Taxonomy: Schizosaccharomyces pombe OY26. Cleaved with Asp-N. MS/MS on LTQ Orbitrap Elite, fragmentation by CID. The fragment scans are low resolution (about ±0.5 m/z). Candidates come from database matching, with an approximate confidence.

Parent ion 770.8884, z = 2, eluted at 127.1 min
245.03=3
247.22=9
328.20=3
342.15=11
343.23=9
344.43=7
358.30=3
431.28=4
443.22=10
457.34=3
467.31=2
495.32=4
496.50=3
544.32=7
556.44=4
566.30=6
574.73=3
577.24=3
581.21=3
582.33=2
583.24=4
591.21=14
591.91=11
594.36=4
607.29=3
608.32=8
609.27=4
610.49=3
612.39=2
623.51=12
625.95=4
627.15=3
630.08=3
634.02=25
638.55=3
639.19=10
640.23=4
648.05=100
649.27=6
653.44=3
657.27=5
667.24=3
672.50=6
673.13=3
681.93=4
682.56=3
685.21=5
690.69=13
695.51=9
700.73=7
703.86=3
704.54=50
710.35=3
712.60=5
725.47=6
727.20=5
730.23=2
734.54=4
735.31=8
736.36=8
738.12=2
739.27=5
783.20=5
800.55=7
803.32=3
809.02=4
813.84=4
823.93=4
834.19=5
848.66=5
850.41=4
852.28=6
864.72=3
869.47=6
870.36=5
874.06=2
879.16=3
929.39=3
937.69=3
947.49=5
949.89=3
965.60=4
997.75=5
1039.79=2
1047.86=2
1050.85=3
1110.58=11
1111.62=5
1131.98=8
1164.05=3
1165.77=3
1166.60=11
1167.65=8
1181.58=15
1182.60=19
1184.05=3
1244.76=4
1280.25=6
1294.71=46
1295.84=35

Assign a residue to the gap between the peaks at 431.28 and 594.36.
For a gap of 163.08, the match is tyrosine (Y), with residue mass 163.06.

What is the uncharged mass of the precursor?
1539.762 Da, which is the difference m/z − 1.00728 multiplied by 2.

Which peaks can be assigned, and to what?
247.22 [y2], 431.28 [y4], 594.36 [y5], 869.47 [y7], 245.03 [b2], 358.30 [b3], 544.32 [b4], 800.55 [b6], 947.49 [b7], 1110.58 [b8], 1181.58 [b9], 1294.71 [b10], 648.05 [b10++], 342.15 [y3-H2O], 1166.60 [y9-NH3], 704.54 [b11++ or y11-H2O++], 1111.62 [b8 isotope], 1167.65 [y9-NH3 isotope], 1295.84 [b10 isotope]

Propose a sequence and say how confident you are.
DELWQKFYALID [99%]

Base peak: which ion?
m/z 648.05 is b10++: the first 10 residues (DELWQKFYAL), charge 2+.

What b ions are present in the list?
b2, b3, b4, b6, b7, b8, b9 and b10.